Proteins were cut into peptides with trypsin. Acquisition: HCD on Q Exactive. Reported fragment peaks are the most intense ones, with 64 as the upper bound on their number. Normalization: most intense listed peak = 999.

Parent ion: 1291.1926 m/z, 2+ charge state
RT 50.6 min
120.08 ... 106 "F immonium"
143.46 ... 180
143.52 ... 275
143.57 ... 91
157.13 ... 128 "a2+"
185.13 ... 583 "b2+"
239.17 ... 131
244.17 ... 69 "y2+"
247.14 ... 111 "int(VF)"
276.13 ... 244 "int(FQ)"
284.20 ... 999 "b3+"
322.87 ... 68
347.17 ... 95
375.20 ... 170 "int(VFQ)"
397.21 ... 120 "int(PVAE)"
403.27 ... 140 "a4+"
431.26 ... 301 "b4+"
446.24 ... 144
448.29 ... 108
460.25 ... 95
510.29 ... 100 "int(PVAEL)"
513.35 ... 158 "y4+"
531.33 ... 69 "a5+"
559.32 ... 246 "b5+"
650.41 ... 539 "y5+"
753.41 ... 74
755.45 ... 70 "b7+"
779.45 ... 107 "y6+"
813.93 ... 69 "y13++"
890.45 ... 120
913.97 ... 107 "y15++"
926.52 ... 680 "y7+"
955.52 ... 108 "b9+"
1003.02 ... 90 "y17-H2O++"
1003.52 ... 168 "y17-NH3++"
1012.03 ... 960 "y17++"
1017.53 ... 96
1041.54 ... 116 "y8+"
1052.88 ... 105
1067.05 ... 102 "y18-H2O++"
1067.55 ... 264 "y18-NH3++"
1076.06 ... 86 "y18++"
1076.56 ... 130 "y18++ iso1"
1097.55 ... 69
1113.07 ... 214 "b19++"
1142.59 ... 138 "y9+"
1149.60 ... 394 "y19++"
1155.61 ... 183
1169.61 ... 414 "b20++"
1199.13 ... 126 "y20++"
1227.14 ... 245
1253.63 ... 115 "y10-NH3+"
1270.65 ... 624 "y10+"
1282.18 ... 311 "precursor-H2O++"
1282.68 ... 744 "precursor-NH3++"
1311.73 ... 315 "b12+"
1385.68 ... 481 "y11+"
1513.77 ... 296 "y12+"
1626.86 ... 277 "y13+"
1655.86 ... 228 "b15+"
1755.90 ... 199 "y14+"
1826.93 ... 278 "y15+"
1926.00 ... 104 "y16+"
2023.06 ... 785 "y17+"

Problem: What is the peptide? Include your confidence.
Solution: ALVFQPVAELKDQTDFEHRIPK [99%]

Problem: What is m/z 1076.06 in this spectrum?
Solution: The m/z 1076.06 peak is y18++, meaning the last 18 residues (QPVAELKDQTDFEHRIPK), charge 2+.

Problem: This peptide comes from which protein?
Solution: ATP-dependent 6-phosphofructokinase, muscle type (PFKM, P08237), residues 717 to 738.

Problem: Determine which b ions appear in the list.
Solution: b2, b3, b4, b5, b7, b9, b12, b15, b19 and b20.

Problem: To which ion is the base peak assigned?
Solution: The ion observed at m/z 284.20 is b3+. It represents the first 3 residues (ALV), charge 1+.